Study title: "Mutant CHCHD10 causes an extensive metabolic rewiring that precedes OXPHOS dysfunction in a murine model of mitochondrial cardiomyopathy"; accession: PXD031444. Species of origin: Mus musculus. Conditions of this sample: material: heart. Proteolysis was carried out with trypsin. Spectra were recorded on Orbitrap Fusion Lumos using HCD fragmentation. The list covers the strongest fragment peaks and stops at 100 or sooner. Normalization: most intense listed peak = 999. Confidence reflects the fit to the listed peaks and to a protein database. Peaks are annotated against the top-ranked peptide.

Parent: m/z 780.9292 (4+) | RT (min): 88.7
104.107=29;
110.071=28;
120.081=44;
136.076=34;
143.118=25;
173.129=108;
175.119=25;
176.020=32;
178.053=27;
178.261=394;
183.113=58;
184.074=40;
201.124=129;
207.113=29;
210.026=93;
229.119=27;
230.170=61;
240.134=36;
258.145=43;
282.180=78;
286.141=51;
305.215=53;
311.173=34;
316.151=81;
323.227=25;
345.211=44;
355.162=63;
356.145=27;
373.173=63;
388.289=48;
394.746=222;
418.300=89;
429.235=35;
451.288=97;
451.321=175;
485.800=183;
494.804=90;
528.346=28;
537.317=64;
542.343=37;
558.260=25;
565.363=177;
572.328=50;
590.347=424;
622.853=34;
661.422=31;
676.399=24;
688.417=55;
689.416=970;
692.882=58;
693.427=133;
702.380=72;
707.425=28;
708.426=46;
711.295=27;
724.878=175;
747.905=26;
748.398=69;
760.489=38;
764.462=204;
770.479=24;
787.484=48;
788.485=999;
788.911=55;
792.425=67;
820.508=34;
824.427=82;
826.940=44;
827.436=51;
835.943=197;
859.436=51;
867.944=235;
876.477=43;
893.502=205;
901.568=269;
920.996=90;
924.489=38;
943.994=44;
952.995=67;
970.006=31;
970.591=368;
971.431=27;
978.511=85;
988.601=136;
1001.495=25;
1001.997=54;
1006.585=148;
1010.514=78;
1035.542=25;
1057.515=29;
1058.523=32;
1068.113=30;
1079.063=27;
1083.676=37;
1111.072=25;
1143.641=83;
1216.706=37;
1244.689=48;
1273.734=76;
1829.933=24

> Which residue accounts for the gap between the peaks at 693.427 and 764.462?
The gap is 71.035, which matches alanine (A), residue mass 71.037.

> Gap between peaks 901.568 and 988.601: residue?
Subtraction gives 87.033, which matches the residue mass of serine (S) (87.032).

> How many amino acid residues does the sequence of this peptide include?
Length: 24 residues.

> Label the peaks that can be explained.
451.321 -> y1 +K[TMTpro]; 565.363 -> y2 +N; 693.427 -> y3 +Q; 764.462 -> y4 +A; 893.502 -> y5 +E; 1006.585 -> y6 +L; 1143.641 -> y7 +H; 572.328 -> y7²⁺; 1244.689 -> y8 +T; 622.853 -> y8²⁺; 724.878 -> y10²⁺ +GM[Oxidation]; 788.911 -> y11²⁺ +Q; 824.427 -> y12²⁺ +A; 867.944 -> y13²⁺ +S; 924.489 -> y14²⁺ +I; 952.995 -> y15²⁺ +G; 1010.514 -> y16²⁺ +D; 418.300 -> b1 +[TMTpro]-I; 590.347 -> b3 +GD; 689.416 -> b4 +V; 788.485 -> b5 +V; 901.568 -> b6 +L; 988.601 -> b7 +S; 1216.706 -> b9 +ID; 1273.734 -> b10 +G; 676.399 -> y3-NH3; 876.477 -> y5-NH3; 692.882 -> y10-CH4SO²⁺; 792.425 -> y12-CH4SO²⁺; 835.943 -> y13-CH4SO²⁺; 859.436 -> y13-NH3²⁺; 1829.933 -> y14-H2O; 920.996 -> y15-CH4SO²⁺; 943.994 -> y15-H2O²⁺; 978.511 -> y16-CH4SO²⁺; 1001.495 -> y16-H2O²⁺; 1001.997 -> y16-NH3²⁺; 770.479 -> b5-H2O; 970.591 -> b7-H2O; 1083.676 -> b8-H2O; 661.422 -> a4; 760.489 -> a5; 173.129 -> int. LS-CO; 183.113 -> int. LS-H2O; 201.124 -> int. LS; 229.119 -> int. ID; 240.134 -> int. GIS-H2O; 258.145 -> int. GIS; 286.141 -> int. IDG; 316.151 -> int. SID; 373.173 -> int. SIDG; 429.235 -> int. LSID; 110.071 -> H immonium; 305.215 -> cleaved tag

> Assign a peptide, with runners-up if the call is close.
[TMTpro]-IGDVVLSIDGISAQGM[Oxidation]THLEAQNK[TMTpro]
Estimated confidence: 0.99

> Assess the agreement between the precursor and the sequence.
The theoretical m/z is 780.9268, which gives an error of +3.0 ppm.

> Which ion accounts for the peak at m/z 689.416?
m/z 689.416 = b4; the first 4 residues (IGDV), charge 1+.